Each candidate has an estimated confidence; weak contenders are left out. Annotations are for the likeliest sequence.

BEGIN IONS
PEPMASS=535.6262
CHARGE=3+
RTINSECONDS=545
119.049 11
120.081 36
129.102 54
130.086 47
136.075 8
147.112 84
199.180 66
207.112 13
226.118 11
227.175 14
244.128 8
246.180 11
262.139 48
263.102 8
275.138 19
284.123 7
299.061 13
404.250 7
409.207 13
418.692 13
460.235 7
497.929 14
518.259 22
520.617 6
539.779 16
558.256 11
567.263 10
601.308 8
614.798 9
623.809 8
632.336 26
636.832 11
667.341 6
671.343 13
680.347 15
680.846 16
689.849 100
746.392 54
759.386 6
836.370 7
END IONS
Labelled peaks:
129.102: y1-H2O
130.086: y1-NH3
136.075: Imm-Y
147.112: y1
199.180: a2
227.175: b2
246.180: y2
404.250: y4
460.235: y11+++
497.929: y12+++
539.779: y9++
601.308: b9++
632.336: y10++
636.832: b10++
671.343: b11-H2O++
680.347: b11++
680.846: y11-H2O++
689.849: y11++
746.392: y12++
759.386: y7
What it could be:
  LLDK[Carbamidomethyl]YRPEEASVK | 80%
  LLD[Carbamidomethyl]KYRPEEASVK | 5%
Protein match: Large ribosomal subunit protein eL8 (rpl7a, Q54ZD1)
Position in protein: 113-125
Precursor neutral mass: 1603.857 Da

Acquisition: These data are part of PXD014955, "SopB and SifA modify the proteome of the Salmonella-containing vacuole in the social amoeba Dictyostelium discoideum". The study's record names Dictyostelium discoideum and Salmonella enterica subsp. enterica serovar Typhimurium str. 14028S. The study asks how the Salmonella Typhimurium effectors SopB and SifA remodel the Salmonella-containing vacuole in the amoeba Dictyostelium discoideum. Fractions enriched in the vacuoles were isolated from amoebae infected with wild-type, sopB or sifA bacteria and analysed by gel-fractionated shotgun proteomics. Conditions of this sample: fraction: gel slice 7. Protein cleavage by trypsin. Run on Q Exactive, fragmented with HCD.